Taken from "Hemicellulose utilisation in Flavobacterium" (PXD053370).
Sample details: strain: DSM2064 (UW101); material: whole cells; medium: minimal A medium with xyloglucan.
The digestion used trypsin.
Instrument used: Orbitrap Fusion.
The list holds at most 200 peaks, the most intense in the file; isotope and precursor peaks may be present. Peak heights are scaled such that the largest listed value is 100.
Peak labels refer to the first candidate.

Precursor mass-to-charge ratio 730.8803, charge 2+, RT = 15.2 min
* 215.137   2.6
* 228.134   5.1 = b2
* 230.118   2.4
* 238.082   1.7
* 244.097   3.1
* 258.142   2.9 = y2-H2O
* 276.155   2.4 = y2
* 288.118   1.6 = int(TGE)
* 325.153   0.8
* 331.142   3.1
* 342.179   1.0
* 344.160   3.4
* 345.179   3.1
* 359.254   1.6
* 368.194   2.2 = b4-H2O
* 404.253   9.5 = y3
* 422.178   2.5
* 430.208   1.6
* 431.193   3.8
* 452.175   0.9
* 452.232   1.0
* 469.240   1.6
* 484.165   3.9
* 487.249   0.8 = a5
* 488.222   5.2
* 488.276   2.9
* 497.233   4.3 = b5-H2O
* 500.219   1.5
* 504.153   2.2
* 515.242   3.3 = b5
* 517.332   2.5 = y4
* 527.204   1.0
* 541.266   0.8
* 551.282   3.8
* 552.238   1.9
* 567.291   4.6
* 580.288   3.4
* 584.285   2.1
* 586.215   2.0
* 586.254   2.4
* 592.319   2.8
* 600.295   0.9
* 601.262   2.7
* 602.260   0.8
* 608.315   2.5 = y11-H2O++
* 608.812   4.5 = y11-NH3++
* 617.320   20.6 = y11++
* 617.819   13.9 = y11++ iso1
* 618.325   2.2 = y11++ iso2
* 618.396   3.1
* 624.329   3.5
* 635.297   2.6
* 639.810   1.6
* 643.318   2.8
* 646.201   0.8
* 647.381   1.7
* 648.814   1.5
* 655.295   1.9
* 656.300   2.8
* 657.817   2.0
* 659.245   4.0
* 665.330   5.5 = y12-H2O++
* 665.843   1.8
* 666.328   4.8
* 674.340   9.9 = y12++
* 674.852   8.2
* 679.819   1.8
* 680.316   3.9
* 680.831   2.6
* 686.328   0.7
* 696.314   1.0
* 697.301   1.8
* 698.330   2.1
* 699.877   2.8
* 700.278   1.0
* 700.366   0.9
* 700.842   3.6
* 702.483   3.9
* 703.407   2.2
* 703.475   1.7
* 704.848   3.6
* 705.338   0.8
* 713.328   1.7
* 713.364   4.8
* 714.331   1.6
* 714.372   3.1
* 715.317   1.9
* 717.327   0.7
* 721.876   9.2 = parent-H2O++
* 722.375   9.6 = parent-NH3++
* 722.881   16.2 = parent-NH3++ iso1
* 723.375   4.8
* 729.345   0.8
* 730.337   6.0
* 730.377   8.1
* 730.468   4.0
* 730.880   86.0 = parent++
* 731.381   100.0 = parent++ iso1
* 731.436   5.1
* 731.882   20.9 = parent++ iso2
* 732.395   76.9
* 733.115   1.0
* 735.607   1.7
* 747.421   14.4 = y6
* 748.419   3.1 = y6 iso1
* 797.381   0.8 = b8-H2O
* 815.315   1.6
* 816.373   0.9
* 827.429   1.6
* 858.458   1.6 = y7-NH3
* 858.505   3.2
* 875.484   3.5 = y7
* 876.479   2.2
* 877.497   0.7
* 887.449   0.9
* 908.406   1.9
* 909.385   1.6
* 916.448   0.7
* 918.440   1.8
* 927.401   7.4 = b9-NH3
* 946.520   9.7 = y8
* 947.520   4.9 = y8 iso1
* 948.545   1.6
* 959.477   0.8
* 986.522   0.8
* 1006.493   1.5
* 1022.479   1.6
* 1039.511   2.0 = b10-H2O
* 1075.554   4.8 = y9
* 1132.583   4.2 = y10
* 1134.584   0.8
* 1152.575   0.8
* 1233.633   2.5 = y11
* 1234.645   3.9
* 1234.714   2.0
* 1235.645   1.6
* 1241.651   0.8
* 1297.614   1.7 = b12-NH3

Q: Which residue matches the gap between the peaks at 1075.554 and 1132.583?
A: Measured gap 57.029 versus residue mass 57.021: a match to glycine (G).

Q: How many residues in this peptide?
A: Length: 13 residues.

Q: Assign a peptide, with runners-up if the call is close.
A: LNTGEAQTELKEK - firm

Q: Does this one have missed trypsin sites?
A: 1: after K11.

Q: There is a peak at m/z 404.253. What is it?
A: m/z 404.253 = y3; the last 3 residues (KEK), charge 1+.